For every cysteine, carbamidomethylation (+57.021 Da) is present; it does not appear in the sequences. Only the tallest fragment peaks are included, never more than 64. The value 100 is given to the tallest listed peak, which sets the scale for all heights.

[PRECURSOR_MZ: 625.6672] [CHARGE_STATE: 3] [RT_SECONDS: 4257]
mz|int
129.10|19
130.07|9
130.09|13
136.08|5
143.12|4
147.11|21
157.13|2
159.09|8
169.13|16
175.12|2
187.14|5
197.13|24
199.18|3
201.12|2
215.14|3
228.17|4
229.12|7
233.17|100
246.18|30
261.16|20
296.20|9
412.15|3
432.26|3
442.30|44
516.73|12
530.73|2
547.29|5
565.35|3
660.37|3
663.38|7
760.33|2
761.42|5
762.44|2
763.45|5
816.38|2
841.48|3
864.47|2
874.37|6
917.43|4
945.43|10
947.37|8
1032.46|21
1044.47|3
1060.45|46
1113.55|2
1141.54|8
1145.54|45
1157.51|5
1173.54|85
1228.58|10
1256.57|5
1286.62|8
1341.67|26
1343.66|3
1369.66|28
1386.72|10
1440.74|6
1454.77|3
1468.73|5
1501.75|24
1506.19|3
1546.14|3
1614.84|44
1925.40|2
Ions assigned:
130.09 → y1-17
147.11 → y1
159.09 → imm(W)
228.17 → y2-18
233.17 → a2
246.18 → y2
261.16 → b2
296.20 → internal PVV
442.30 → y4
864.47 → y14^2
1386.72 → y11
1501.75 → y12
1614.84 → y13
Candidate sequences:
  FILDEMDRNWLPVVK [confident]
Elemental formula: C87H135N21O23S | Theoretical neutral mass: 1873.9760 Da | Precursor mass error: +2.0 ppm | Matched intensity: 40% | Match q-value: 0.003 | Stretches of unproven order: E5-L11, P12-V13

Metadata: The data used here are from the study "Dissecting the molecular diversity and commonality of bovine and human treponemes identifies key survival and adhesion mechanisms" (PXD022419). Recorded for this sample: organism: Treponema phagedenis; material: cell pellet. Digestion of the proteins employed trypsin. Instrument used: Q Exactive.